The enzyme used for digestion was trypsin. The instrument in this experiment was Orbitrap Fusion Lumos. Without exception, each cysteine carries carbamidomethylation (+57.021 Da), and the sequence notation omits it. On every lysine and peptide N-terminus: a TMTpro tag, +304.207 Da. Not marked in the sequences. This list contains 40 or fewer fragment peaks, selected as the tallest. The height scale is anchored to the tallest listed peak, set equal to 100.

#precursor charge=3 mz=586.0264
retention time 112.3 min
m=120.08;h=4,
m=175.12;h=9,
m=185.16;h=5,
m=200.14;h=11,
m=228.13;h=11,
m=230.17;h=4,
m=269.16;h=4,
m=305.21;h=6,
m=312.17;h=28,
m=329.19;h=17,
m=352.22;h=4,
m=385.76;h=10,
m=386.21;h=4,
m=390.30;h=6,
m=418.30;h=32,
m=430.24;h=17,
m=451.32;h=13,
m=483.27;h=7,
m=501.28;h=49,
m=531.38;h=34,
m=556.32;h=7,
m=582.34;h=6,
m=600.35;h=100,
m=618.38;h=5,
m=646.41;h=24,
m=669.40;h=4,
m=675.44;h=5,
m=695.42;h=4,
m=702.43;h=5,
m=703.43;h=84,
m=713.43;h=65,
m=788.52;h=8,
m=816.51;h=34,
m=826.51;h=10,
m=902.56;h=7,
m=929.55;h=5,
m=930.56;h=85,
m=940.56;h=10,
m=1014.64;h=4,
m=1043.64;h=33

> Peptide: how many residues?
The peptide is 14 residues long.

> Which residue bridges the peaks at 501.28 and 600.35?
They sit 99.07 apart, and that matches valine (V) (residue mass 99.07).

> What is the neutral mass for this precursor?
1755.057 Da, from (m/z − 1.00728) × 3.

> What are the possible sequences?
  LLN[Deamidated]GINIIVATPGR, probability 0.99

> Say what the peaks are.
- 600.35: y6+
- 930.56: b6+
- 703.43: b4+
- 713.43: y7+
- 501.28: y5+
- 816.51: b5+
- 531.38: b2+
- 1043.64: b7+
- 418.30: b1+
- 312.17: y3-NH3+
- 646.41: b3+
- 430.24: y4+
- 329.19: y3+
- 200.14: int. IN-CO
- 228.13: int. IN
- 826.51: y8+
- 940.56: y9+
- 175.12: y1+
- 788.52: a5+
- 483.27: y5-H2O+
- 902.56: a6+
- 582.34: y6-H2O+
- 305.21: tag ion
- 390.30: a1+
- 675.44: a4+
- 695.42: y7-H2O+